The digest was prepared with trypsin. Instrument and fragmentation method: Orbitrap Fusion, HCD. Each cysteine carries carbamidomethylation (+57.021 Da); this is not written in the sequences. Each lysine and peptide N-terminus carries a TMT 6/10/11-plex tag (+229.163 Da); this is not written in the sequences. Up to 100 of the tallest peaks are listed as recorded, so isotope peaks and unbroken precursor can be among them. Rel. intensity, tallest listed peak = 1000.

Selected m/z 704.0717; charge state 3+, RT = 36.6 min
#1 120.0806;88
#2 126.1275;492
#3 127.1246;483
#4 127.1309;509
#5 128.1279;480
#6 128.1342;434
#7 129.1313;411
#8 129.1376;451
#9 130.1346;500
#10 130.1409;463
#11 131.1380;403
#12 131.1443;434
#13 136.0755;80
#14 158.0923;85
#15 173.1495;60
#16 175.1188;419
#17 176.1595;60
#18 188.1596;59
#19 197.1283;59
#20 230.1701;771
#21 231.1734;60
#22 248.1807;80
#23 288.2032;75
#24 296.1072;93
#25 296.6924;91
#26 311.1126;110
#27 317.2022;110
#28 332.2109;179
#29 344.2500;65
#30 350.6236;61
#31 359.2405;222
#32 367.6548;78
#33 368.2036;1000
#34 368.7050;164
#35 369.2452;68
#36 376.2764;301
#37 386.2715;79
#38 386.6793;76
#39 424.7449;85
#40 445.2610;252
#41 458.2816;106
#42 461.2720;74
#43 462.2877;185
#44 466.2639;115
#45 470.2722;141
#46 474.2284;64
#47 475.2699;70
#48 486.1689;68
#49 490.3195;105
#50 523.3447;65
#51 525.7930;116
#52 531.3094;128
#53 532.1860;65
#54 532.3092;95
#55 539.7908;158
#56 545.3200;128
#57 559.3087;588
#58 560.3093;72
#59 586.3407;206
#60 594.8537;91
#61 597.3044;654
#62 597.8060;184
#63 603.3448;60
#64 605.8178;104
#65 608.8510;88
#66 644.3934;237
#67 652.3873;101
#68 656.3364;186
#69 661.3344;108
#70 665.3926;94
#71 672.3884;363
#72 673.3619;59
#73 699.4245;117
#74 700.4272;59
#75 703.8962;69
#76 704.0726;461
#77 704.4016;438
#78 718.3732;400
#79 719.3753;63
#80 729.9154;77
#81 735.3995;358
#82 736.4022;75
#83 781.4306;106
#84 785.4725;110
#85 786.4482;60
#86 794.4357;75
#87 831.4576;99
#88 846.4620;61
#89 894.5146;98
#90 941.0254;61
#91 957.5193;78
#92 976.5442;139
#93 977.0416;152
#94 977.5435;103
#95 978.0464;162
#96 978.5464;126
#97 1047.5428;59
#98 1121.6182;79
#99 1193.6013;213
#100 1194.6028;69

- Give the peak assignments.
  376.2764: y1 +K; 523.3447: y2 +F; 652.3873: y3 +E; 781.4306: y4 +E; 894.5146: y5 +L; 317.2022: b1 +S; 608.8510: b7++; 665.3926: b8++ +L; 729.9154: b9++ +E; 794.4357: b10++ +E; 475.2699: a3; 704.0726: prec+++; 120.0806: F immonium; 230.1701: whole tag; 126.1275: reporter ion; 127.1246: reporter ion; 127.1309: reporter ion; 128.1279: reporter ion; 128.1342: reporter ion; 129.1313: reporter ion; 129.1376: reporter ion; 130.1346: reporter ion; 130.1409: reporter ion; 131.1380: reporter ion; 131.1443: reporter ion; 231.1734: whole tag 13C; 704.4016: prec+++ 13C

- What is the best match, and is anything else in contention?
  SEGKQEVLEEFK
How sure: 0.99

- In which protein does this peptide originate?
  Phospholipid-transporting ATPase ABCA3 (Abca3, A0A0G2K1Q8), residues 1617 to 1628.